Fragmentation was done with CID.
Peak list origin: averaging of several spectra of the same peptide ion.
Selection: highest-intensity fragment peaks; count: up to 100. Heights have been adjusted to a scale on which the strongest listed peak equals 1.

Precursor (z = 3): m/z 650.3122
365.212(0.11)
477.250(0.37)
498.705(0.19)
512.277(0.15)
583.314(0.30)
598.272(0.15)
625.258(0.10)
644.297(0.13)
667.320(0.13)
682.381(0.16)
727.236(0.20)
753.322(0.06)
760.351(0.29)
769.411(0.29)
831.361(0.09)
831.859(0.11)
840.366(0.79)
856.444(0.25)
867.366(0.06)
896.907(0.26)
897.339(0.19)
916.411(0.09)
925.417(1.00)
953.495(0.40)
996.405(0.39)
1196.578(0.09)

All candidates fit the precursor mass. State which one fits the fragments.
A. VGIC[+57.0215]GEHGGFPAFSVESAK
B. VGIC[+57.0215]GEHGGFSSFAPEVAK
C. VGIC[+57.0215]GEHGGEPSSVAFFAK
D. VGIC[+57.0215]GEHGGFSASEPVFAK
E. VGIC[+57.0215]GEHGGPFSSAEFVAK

Chosen: C (VGIC[+57.0215]GEHGGEPSSVAFFAK). b and y ions matched in the spectrum: 8 for A, 8 for B, 18 for C, 9 for D and 8 for E.

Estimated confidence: 99%
Fragment annotation: y3 = 365.212; y9++ = 477.250; b10++ = 498.705; y4 = 512.277; y5 = 583.314; y17+++ = 598.272; b13-H2O++ = 625.258; parent-H2O+++ = 644.297; y13++ = 667.320; y6 = 682.381; b7 = 753.322; y15++ = 760.351; y7 = 769.411; y16-H2O++ = 831.361; y16-NH3++ = 831.859; y16++ = 840.366; y8 = 856.444; b9 = 867.366; y17++ = 896.907; y18-H2O++ = 916.411; y18++ = 925.417; y9 = 953.495; b10 = 996.405; y12 = 1196.578